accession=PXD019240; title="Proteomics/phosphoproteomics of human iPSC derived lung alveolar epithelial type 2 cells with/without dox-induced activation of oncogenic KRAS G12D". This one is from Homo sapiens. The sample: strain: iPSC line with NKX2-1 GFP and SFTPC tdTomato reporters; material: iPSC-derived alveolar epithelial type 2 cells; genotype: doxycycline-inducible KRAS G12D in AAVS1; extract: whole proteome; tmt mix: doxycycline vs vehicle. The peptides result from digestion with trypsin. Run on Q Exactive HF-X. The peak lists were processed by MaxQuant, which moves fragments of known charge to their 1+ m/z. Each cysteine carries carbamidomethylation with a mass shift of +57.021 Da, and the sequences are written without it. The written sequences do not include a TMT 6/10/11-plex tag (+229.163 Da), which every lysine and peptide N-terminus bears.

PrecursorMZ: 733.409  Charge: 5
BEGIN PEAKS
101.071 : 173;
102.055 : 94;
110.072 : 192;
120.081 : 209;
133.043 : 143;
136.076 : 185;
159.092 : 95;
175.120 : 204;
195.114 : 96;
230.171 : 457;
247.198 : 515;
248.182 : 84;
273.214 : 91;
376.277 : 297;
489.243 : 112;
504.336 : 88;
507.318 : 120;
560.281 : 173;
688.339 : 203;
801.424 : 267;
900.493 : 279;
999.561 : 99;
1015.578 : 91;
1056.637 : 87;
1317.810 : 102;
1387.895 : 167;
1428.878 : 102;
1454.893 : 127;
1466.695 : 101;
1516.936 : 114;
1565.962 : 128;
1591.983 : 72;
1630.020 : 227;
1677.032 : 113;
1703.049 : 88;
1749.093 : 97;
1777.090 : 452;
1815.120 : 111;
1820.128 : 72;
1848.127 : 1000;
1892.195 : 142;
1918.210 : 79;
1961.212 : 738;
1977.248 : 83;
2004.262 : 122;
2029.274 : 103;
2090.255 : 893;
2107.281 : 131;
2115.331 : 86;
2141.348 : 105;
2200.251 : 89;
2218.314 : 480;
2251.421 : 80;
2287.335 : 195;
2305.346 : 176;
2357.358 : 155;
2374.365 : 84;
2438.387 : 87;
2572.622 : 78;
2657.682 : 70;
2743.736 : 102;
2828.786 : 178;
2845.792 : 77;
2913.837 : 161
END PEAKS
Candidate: ATKVGKDELFALEQSCAQVVLQAANER
P(correct): 0.99
Chemical formula: C151[13C]12H271N40[15N]3O49S | Intensity explained: 60% | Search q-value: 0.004 | Protein: Fascin (FSCN1, Q16658) | Residues the ladder does not order: A1-D7, C16-Q18, A24-E26
Identified fragments:
BEGIN PEAKS
101.071 : 173 <imm(Q)>;
102.055 : 94 <imm(E)>;
110.072 : 192 <unassigned>;
120.081 : 209 <imm(F)>;
133.043 : 143 <imm(C(cam))>;
136.076 : 185 <unassigned>;
159.092 : 95 <unassigned>;
175.120 : 204 <y1>;
195.114 : 96 <unassigned>;
230.171 : 457 <tag ion>;
247.198 : 515 <unassigned>;
248.182 : 84 <unassigned>;
273.214 : 91 <a1>;
376.277 : 297 <unassigned>;
489.243 : 112 <y4>;
504.336 : 88 <unassigned>;
507.318 : 120 <unassigned>;
560.281 : 173 <y5>;
688.339 : 203 <y6>;
801.424 : 267 <y7>;
900.493 : 279 <y8>;
999.561 : 99 <y9>;
1015.578 : 91 <unassigned>;
1056.637 : 87 <unassigned>;
1317.810 : 102 <unassigned>;
1387.895 : 167 <b7>;
1428.878 : 102 <unassigned>;
1454.893 : 127 <unassigned>;
1466.695 : 101 <unassigned>;
1516.936 : 114 <b8>;
1565.962 : 128 <unassigned>;
1591.983 : 72 <unassigned>;
1630.020 : 227 <b9>;
1677.032 : 113 <unassigned>;
1703.049 : 88 <unassigned>;
1749.093 : 97 <a10>;
1777.090 : 452 <b10>;
1815.120 : 111 <unassigned>;
1820.128 : 72 <a11>;
1848.127 : 1000 <b11>;
1892.195 : 142 <unassigned>;
1918.210 : 79 <unassigned>;
1961.212 : 738 <b12>;
1977.248 : 83 <unassigned>;
2004.262 : 122 <unassigned>;
2029.274 : 103 <unassigned>;
2090.255 : 893 <b13>;
2107.281 : 131 <unassigned>;
2115.331 : 86 <unassigned>;
2141.348 : 105 <unassigned>;
2200.251 : 89 <unassigned>;
2218.314 : 480 <b14>;
2251.421 : 80 <unassigned>;
2287.335 : 195 <b15-18>;
2305.346 : 176 <b15>;
2357.358 : 155 <unassigned>;
2374.365 : 84 <unassigned>;
2438.387 : 87 <unassigned>;
2572.622 : 78 <unassigned>;
2657.682 : 70 <unassigned>;
2743.736 : 102 <unassigned>;
2828.786 : 178 <unassigned>;
2845.792 : 77 <unassigned>;
2913.837 : 161 <unassigned>
END PEAKS